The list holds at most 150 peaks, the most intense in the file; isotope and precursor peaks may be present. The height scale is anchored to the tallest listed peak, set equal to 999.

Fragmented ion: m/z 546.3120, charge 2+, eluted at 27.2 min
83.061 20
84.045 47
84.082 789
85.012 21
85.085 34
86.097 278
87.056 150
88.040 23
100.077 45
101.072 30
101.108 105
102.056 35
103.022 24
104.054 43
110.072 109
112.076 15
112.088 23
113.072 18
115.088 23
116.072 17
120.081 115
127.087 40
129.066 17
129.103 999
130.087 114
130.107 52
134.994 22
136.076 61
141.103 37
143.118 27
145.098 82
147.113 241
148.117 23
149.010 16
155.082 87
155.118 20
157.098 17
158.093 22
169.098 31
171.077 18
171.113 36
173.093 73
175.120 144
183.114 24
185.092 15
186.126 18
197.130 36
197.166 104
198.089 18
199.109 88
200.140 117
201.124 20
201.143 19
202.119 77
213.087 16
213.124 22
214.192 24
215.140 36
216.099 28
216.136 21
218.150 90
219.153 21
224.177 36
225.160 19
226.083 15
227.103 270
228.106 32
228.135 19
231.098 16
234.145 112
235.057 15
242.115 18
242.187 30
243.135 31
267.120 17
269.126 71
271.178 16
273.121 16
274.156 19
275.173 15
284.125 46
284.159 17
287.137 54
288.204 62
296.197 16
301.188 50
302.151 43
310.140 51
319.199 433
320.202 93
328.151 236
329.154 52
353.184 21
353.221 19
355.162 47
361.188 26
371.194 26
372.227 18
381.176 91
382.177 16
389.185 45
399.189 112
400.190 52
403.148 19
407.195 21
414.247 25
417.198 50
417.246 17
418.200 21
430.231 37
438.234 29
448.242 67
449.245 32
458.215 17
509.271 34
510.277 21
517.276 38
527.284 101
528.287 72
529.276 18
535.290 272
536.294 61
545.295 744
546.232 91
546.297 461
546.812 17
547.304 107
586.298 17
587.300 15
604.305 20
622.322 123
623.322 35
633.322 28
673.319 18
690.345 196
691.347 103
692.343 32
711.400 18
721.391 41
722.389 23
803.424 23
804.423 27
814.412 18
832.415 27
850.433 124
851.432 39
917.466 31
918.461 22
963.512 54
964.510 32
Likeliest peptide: KIEVSPGFSK (high)
Modifications: none | Share of listed intensity explained: 39% | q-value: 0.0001 | Protein: Large ribosomal subunit protein bL35 (rpmI, Q1Q3Z9) | Residues: 47-56 | Protein's organism: Kuenenia stuttgartiensis | Observed mass: 1090.609 Da
Explained peaks:
84.05 → imm. E-H2O
84.08 → imm. K-NH3
85.09 → imm. K-NH3 iso1
86.10 → imm. L/I
101.11 → a1
102.06 → imm. E
120.08 → imm. F
129.10 → y1-H2O
130.09 → y1-NH3
130.11 → y1-H2O iso1
147.11 → y1
148.12 → y1 iso1
214.19 → a2
216.14 → y2-H2O
224.18 → b2-H2O
225.16 → b2-NH3
234.15 → y2
242.12 → int SPG
242.19 → b2
284.16 → int VSP
302.15 → int PGF
353.22 → b3-H2O
389.19 → int SPGF
438.23 → y4
517.28 → y5-H2O
535.29 → y5
536.29 → y5 iso1
604.31 → y6-H2O
622.32 → y6
623.32 → y6 iso1
711.40 → b7
721.39 → y7
722.39 → y7 iso1
832.42 → y8-H2O
850.43 → y8
851.43 → y8 iso1
963.51 → y9
964.51 → y9 iso1
Looks chimeric with: ATNIGSEEIR, charge 2, m/z 545.28; its peaks: b2 173.09, y1 175.12, b3 287.14, y2 288.20, y3 417.25, y5 633.32, b7 673.32, y6 690.35, y7 803.42, y8 917.47

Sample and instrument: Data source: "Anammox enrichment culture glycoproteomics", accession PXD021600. Organisms in this study: Candidatus Kuenenia stuttgartensis and Candidatus Brocadia sapporoensis. Recorded for this sample: material: enrichment culture biomass. Digest: trypsin. MS/MS on Q Exactive, fragmentation by HCD.